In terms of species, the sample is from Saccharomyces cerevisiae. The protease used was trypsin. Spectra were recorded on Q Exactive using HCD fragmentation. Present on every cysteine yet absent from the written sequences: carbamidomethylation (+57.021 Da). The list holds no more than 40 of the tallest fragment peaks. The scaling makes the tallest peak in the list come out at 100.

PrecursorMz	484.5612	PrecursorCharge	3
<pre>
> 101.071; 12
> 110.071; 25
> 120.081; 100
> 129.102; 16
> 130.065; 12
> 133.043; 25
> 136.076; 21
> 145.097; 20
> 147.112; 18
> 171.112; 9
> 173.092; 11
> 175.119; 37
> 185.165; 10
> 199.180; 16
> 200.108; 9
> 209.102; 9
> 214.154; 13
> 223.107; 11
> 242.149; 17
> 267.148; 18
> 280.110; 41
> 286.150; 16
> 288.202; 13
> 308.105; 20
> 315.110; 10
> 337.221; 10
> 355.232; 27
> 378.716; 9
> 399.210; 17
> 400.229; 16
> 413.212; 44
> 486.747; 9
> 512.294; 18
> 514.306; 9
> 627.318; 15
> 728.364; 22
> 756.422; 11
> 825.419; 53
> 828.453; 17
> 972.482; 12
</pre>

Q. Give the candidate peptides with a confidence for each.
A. ATCFFPTDIHSR
P(correct): 99%
Could also be: none

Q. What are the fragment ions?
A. immonium F at 120.081; y7 at 825.419; y7^2 at 413.212; int CF-CO at 280.110; y1 at 175.119; immonium C(cam) at 133.043; immonium H at 110.071; y6 at 728.364; a2 at 145.097; int CF at 308.105; y4 at 512.294; y3 at 399.210; y5 at 627.318; y8 at 972.482; b2 at 173.092; b3-H2O at 315.110; y3^2 at 200.108; y8^2 at 486.747

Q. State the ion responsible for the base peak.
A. It is immonium F at m/z 120.081: the immonium ion of phenylalanine.

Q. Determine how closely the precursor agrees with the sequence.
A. From the calculated m/z, 484.5627, an error of -3.1 ppm follows.